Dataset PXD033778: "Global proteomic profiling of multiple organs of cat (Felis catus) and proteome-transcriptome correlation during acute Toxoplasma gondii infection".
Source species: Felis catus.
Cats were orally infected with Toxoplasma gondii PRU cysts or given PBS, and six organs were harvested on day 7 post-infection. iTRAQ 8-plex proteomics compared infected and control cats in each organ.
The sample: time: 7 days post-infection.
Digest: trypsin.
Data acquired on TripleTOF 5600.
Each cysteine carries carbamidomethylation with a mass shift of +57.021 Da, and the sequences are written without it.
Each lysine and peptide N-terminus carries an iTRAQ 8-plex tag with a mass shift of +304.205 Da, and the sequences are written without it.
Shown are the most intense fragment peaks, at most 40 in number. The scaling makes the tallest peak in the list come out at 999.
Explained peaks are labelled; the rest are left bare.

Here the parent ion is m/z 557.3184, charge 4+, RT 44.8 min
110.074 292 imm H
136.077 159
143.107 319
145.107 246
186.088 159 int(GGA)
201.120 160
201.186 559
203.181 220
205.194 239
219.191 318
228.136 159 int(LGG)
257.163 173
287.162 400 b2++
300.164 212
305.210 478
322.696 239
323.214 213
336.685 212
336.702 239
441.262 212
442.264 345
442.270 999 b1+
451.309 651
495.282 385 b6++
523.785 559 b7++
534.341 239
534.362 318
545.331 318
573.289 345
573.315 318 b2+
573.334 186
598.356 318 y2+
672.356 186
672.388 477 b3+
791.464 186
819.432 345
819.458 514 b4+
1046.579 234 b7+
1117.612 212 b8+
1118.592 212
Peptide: HMVFLGGAVLADIM[+15.9949]K
Conf.: 99%
Error: -3.6 ppm
Backbone bonds with an ion: 8 of 14
Taxon: Felis catus
Neutral mass: 2225.244 Da